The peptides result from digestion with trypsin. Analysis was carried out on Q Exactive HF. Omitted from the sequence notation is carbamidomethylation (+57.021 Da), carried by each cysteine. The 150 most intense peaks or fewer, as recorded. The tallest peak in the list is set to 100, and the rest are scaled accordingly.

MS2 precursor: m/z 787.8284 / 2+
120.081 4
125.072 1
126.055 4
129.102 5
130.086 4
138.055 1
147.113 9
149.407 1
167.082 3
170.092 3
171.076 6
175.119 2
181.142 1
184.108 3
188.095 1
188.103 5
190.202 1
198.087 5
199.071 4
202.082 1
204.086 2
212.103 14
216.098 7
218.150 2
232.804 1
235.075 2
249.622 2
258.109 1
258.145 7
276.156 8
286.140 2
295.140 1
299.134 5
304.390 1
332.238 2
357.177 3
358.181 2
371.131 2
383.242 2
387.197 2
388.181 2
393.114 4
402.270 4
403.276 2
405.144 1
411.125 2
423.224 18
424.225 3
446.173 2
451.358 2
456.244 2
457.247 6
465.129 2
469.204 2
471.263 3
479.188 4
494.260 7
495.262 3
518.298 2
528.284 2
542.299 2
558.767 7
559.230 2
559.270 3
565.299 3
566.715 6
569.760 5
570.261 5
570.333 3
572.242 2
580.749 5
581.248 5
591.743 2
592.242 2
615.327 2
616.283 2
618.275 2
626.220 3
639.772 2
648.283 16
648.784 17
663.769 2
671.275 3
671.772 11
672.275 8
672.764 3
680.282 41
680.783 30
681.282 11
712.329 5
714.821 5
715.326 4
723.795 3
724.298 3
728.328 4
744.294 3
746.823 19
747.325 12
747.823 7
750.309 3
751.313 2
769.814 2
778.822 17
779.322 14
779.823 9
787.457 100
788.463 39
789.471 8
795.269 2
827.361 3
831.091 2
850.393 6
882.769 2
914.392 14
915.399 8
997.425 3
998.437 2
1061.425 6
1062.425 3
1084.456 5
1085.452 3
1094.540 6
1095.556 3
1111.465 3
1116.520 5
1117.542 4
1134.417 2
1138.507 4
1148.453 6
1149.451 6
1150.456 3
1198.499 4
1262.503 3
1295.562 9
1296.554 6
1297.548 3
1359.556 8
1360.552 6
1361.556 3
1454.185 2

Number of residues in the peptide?
14 residues long.

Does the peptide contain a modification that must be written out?
Yes, report oxidation on M6 and oxidation on M9.

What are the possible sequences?
QSPNSM[Oxidation]SDM[Oxidation]AAFEK (confidence 0.99)

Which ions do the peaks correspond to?
Imm-F	120.081
y1-H2O	129.102
y1-NH3	130.086
y1	147.113
int(PN-CO)	184.108
a2	188.103
b2-H2O	198.087
b2-NH3	199.071
int(NS)	202.082
int(PN)	212.103
b2	216.098
int(SM[Oxidation])	235.075
y2-H2O	258.145
y2	276.156
b3-H2O	295.140
int(SPN)	299.134
int(DM[Oxidation]AA)	405.144
y3	423.224
y3 M+1	424.225
int(PNSM[Oxidation])	446.173
y4	494.260
y4 M+1	495.262
y5	565.299
y12-CH4SO(2+)	648.283
y12-CH4SO(2+) M+1	648.784
y12-H2O(2+)	671.275
y12-NH3(2+)	671.772
y12-NH3(2+) M+1	672.275
y12(2+)	680.282
y12(2+) M+1	680.783
y12(2+) M+2	681.282
y6	712.329
y13(2+)	723.795
y13(2+) M+1	724.298
prec-H2O(2+)	778.822
prec-H2O(2+) M+1	779.322
prec-H2O(2+) M+2	779.823
y7	827.361
y8-CH4SO	850.393
y8	914.392
y8 M+1	915.399
y9-CH4SO	997.425
y9-CH4SO M+1	998.437
y9	1061.425
y9 M+1	1062.425
y10-CH4SO	1084.456
y10-CH4SO M+1	1085.452
b11-H2O	1134.417
y10	1148.453
y10 M+1	1149.451
y10 M+2	1150.456
y11-CH4SO	1198.499
y11	1262.503
y12-CH4SO	1295.562
y12	1359.556
y12 M+1	1360.552
y12 M+2	1361.556